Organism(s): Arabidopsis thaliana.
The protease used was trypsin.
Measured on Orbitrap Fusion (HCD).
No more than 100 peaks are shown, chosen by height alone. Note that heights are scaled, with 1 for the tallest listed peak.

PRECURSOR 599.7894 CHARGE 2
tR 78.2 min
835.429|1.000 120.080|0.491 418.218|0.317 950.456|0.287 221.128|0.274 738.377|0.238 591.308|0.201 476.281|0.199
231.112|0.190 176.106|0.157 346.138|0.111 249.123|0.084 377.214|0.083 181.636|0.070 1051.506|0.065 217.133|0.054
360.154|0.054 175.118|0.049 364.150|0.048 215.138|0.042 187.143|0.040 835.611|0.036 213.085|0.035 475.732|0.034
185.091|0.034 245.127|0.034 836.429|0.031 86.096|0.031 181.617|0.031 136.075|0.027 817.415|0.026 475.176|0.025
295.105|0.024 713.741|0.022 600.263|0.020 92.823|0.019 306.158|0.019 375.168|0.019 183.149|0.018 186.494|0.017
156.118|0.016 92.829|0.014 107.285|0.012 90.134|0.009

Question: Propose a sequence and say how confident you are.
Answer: FTDPFDVTTR - 0.99

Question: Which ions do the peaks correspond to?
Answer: imm(F) (120.080); y(1) (175.118); DP-28 internal (185.091); DP internal (213.085); PF-28 internal (217.133); a(2) (221.128); b(2)-18 (231.112); PF internal (245.127); b(2) (249.123); b(3)-18 (346.138); DPF internal (360.154); b(3) (364.150); y(3) (377.214); y(7)^2 (418.218); y(8)^2 (475.732); y(4) (476.281); y(5) (591.308); y(6) (738.377); y(7)-18 (817.415); y(7) (835.429); y(7) isotope (836.429); y(8) (950.456); y(9) (1051.506)

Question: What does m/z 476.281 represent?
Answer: The m/z 476.281 peak is y(4), meaning the last 4 residues (VTTR), charge 1+.

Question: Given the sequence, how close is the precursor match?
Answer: The theoretical value, m/z 599.7906, yields a relative error of -2.0 ppm.

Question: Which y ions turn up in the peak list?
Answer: y1, y3, y4, y5, y6, y7, y8 and y9.

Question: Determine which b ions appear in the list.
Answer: b2 and b3.